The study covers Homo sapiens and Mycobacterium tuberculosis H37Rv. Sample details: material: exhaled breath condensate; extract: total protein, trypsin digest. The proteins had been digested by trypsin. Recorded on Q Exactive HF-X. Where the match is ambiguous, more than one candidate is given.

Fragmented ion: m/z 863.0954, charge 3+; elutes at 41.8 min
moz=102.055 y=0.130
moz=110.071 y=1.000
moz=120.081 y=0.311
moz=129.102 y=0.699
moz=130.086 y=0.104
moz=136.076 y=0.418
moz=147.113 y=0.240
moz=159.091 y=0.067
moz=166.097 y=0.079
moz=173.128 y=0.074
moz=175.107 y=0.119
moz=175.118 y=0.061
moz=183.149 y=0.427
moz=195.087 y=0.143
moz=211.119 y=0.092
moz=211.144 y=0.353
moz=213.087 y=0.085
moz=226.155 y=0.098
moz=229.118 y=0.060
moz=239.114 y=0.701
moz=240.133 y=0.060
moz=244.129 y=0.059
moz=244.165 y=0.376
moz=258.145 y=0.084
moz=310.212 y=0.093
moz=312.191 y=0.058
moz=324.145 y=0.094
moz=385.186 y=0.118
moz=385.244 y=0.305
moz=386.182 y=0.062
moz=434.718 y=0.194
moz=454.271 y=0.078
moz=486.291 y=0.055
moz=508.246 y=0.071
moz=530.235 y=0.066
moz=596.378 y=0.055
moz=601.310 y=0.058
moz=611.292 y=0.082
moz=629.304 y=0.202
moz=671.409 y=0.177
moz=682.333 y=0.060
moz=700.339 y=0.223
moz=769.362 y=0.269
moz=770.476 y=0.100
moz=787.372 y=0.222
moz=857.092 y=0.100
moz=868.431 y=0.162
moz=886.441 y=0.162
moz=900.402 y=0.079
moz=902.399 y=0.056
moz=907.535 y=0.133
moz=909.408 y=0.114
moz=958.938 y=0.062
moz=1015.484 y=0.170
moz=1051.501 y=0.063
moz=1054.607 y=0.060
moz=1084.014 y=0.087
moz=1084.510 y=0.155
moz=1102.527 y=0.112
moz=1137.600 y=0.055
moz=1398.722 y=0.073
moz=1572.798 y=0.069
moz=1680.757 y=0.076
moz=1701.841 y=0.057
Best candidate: HTFSGVASVESSSGEAFHVGKTPIVG (0.99)
Modified residues: none; Molecular formula: C114H175N31O38; Monoisotopic mass: 2586.2714 Da; Error: -2.7 ppm; Explained intensity: 72%; Cleavages seen: 15 of 25; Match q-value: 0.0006; From protein: Alpha-2-HS-glycoprotein (AHSG, P12763); Protein positions: 313-338; Measured neutral mass: 2586.264 Da
Explained peaks: 102.055 is imm. E, 110.071 is imm. H, 120.081 is imm. F, 175.107 is y2, 183.149 is int(PI-CO), 211.119 is a2, 211.144 is int(PI), 229.118 is int(VE), 239.114 is b2, 240.133 is int(VAS-H2O), 244.129 is int(SGV), 258.145 is int(VAS), 310.212 is int(PIV), 312.191 is int(TPI), 385.186 is b8-H2O++, 385.244 is y4, 386.182 is b3, 434.718 is b9-H2O++, 454.271 is y9++, 486.291 is y5, 508.246 is b10++, 530.235 is b5, 596.378 is y6-H2O, 601.310 is a6, 611.292 is b6-H2O, 629.304 is b6, 671.409 is y7, 682.333 is b7-H2O, 700.339 is b7, 769.362 is b8-H2O, 770.476 is y8, 787.372 is b8, 857.092 is prec-H2O+++, 868.431 is b9-H2O, 886.441 is b9, 900.402 is b18-H2O++, 907.535 is y9, 909.408 is b18++, 958.938 is b19++, 1015.484 is b10, 1051.501 is b21++, 1054.607 is y10, 1084.510 is b11-H2O, 1572.798 is y16, 1680.757 is b17, 1701.841 is y17